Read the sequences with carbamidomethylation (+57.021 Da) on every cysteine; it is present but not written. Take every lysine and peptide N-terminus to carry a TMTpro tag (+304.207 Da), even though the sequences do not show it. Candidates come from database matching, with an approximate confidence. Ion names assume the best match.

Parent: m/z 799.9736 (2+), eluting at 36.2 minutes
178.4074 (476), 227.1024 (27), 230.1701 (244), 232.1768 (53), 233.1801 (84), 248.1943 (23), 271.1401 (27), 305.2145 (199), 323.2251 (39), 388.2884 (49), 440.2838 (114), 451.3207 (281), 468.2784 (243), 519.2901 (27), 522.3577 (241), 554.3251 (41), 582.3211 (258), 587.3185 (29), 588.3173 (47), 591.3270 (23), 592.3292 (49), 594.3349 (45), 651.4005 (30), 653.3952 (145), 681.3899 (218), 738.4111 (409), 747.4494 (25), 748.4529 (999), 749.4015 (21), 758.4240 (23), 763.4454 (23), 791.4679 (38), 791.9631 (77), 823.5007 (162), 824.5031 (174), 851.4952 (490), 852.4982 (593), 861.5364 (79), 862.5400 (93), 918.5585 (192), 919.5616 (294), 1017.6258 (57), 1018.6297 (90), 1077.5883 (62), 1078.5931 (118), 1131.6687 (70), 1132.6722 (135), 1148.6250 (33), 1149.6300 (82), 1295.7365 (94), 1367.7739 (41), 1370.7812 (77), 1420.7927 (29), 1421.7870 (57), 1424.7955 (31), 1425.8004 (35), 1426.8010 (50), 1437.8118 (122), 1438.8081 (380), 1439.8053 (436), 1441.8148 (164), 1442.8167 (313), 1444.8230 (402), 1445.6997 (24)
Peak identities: y1 +K (451.3207) | y2 +A (522.3577) | y3 +E (651.4005) | y4 +P (748.4529) | y5 +L (861.5364) | y6 +G (918.5585) | y7 +V (1017.6258) | y8 +N (1131.6687) | b1 +Y (468.2784) | b2 +N (582.3211) | b3 +V (681.3899) | b4 +G (738.4111) | b5 +L (851.4952) | b7 +PE (1077.5883) | b8 +A (1148.6250) | a1 (440.2838) | a2 (554.3251) | a3 (653.3952) | a5 (823.5007) | prec-17^2 (791.4679) | int(PE) (227.1024) | int(NVG) (271.1401) | cleaved tag (305.2145)
Peptide call: YNVGLPEAK
Chance of being right: 99%
Modifications: only the fixed ones
Molecular formula: C61[13C]14H121N13[15N]4O20
Calculated monoisotopic mass: 1597.9325 Da
Taxon: Homo sapiens
Measured neutral mass: 1597.933 Da

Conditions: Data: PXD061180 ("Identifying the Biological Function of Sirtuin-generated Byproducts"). Species sampled: Homo sapiens. Sample conditions: strain: HCT116; material: cell lysate; extract: soluble fraction after 48-58 °C heat gradient; multiplexed treatments: water control, O-acetyl-ADP-ribose, ADP-ribose, nicotinamide, NAD, AMP (1 mM each). Proteins were digested with trypsin. The fragmentation method was HCD, and the measurements were made on Orbitrap Fusion Lumos.